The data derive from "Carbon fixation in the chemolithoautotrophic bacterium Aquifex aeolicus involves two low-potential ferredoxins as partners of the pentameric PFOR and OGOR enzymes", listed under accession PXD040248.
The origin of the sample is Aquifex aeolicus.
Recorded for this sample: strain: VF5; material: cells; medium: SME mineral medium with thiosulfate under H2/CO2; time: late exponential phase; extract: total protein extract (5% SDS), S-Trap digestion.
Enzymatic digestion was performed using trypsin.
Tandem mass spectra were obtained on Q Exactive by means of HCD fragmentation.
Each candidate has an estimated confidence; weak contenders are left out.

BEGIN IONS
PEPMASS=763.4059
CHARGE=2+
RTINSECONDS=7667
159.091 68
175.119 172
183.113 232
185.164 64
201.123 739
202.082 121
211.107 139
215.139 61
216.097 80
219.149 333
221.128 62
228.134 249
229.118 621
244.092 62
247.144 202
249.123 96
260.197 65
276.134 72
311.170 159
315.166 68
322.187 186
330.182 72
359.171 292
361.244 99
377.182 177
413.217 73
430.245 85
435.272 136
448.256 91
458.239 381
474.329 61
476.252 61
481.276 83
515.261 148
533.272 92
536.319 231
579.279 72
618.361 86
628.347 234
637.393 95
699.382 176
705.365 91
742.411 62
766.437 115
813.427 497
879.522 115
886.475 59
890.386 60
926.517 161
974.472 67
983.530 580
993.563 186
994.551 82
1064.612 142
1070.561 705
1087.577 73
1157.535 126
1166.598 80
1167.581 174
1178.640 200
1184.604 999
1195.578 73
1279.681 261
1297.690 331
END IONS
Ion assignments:
1184.604	y(10)
201.123	a(2)
1070.561	y(9)
229.118	b(2)
983.530	y(8)
813.427	y(6)
1297.690	y(11)
1279.681	y(11)-H2O
228.134	int. IN
536.319	y(4)
322.187	y(2)
699.382	y(5)
1167.581	y(10)-NH3
175.119	y(1)
926.517	y(7)
211.107	b(2)-H2O
435.272	y(3)
202.082	int. NS
1166.598	y(10)-H2O
315.166	int. INS
215.139	int. TI
Leading candidate: EVINSGLNYTIFR - almost certain, 99%
Error: +2.4 ppm
Intensity explained: 56%
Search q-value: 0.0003
Stretches of unproven order: E1-V2